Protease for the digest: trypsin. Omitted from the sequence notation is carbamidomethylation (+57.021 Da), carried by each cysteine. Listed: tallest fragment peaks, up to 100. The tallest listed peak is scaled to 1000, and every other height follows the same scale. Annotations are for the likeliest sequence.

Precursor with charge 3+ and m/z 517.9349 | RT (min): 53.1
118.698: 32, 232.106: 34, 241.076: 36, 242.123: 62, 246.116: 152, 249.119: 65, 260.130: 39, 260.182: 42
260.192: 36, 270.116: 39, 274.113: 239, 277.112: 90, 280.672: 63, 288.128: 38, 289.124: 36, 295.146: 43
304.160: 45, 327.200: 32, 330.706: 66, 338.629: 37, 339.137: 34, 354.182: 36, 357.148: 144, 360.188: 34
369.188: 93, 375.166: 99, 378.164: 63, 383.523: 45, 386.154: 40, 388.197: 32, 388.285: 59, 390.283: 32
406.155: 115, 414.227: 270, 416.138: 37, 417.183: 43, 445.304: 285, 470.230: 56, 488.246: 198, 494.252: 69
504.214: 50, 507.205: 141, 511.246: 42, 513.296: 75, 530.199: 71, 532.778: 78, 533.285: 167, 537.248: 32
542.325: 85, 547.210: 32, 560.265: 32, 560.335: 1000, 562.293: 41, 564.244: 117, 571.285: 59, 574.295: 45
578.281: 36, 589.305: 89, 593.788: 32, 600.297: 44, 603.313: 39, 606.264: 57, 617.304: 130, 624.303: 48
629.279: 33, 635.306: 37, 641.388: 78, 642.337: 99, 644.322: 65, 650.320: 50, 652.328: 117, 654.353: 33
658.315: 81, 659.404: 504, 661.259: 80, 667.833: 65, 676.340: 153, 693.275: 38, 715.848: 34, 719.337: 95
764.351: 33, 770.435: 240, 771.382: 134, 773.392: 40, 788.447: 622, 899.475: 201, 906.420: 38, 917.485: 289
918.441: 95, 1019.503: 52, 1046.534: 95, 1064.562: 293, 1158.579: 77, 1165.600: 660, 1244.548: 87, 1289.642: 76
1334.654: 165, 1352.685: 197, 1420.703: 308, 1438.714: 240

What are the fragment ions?
- y2, 260.19
- y3, 388.29
- y4, 445.30
- y5, 560.34
- y5^2, 280.67
- y6, 659.40
- y7, 788.45
- y8, 917.49
- y9, 1064.56
- y9^2, 532.78
- y10, 1165.60
- y11^2, 676.34
- y12, 1438.71
- b4, 488.25
- b5, 635.31
- b6, 764.35
- y5-H2O, 542.33
- y6-H2O, 641.39
- y7-H2O, 770.44
- y8-H2O, 899.48
- y9-H2O, 1046.53
- y10-H2O^2, 574.30
- y11-NH3, 1334.65
- y11-NH3^2, 667.83
- y12-H2O, 1420.70
- b3-H2O, 369.19
- b4-H2O, 470.23
- b5-H2O, 617.30
- int(TF), 249.12
- int(SWT), 375.17
- int(TFE), 378.16
- int(FEE), 406.16
- int(TFEE), 507.21
- int(WTFE), 564.24

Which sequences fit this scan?
1. LSWTFEEVDGKLK - confident, 99%